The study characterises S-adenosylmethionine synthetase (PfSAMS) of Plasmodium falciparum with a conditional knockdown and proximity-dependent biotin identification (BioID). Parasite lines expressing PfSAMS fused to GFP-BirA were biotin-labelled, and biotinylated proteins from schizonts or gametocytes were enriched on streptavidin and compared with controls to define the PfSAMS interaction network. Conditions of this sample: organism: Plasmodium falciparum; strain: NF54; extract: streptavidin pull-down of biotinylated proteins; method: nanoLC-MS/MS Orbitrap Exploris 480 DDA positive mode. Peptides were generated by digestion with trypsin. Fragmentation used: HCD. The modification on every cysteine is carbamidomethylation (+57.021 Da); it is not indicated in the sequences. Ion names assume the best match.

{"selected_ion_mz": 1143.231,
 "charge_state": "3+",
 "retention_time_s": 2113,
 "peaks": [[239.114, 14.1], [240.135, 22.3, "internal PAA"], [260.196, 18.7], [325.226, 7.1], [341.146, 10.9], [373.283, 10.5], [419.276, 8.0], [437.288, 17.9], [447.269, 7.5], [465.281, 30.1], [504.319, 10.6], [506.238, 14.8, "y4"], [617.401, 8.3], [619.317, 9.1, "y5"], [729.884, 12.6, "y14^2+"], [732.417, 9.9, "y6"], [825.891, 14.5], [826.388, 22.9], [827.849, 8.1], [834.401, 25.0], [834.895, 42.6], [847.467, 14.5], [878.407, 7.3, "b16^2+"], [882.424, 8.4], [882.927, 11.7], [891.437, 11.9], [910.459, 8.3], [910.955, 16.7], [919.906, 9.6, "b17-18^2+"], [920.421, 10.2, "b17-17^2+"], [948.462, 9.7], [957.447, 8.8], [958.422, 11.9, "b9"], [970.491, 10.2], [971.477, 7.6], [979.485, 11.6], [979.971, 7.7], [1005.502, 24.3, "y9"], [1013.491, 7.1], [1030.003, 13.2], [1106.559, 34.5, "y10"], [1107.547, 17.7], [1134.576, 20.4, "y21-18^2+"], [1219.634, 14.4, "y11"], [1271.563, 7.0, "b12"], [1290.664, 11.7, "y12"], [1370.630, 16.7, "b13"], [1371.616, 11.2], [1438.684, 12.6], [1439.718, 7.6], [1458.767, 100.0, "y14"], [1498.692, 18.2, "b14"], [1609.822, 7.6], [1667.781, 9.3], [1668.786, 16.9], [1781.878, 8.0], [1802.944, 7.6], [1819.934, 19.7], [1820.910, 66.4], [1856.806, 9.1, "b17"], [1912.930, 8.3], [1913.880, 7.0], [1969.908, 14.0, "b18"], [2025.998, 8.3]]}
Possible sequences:
1. AISESGFEHPSEVQQETIPAAITGTDILCQAK - 90%
Mods: only the fixed ones | Chemical formula: C147H235N39O53S | Monoisotopic mass: 3426.6613 Da | Share of listed intensity explained: 38% | Bonds covered: 14 of 31
Another precursor seems to contribute: IITHPNFNGNTLDNDIMLIK (2+, m/z 1142.10): y2 260.196, y3 373.283, b4 465.281, y4 504.319, y5 617.401